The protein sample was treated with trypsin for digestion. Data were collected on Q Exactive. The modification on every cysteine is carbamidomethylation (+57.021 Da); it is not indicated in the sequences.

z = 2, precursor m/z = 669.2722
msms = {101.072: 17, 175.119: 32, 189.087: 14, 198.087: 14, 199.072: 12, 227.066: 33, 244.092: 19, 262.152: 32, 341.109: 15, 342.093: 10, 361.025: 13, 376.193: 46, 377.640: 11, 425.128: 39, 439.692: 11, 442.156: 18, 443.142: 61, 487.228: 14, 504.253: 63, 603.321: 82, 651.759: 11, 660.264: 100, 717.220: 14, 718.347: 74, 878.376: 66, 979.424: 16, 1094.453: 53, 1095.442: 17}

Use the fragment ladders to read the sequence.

The neutral mass of the precursor (m/z 669.2722, 2+) is 1336.530 Da.

With water plus a proton (19.018) as the starting point, the y ladder from the C-terminus reads:
y1 175.119: +156.101 = R
y2 262.152: +87.033 = S
y3 376.193: +114.041 = N
y4 504.253: +128.060 = Q
y5 603.321: +99.068 = V
y6 718.347: +115.026 = D
y7 878.376: +160.029 = C(+57.02)
y8 979.424: +101.048 = T
y9 1094.453: +115.029 = D
The whole peptide (MH+) lies 243.08 above the last y ion, matching possibly D + Q, or E + N, or G + W

From these steps alone: [243.08]DTCDVQNSR.

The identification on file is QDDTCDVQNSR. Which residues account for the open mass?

The gap of 243.08 is QD, calculated 243.086.
The whole peptide comes to 1336.531 Da, against 1336.530 measured.

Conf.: firm, 99%
Ions assigned:
  660.264 precursor-H2O^2
  603.321 y(5)
  718.347 y(6)
  878.376 y(7)
  504.253 y(4)
  443.142 b(4)-NH3
  1094.453 y(9)
  376.193 y(3)
  227.066 b(2)-NH3
  175.119 y(1)
  262.152 y(2)
  244.092 b(2)
  442.156 b(4)-H2O
  101.072 a(1)
  979.424 y(8)
  341.109 b(3)-H2O
  487.228 y(4)-NH3
  717.220 b(6)-H2O
  439.692 y(7)^2
  342.093 b(3)-NH3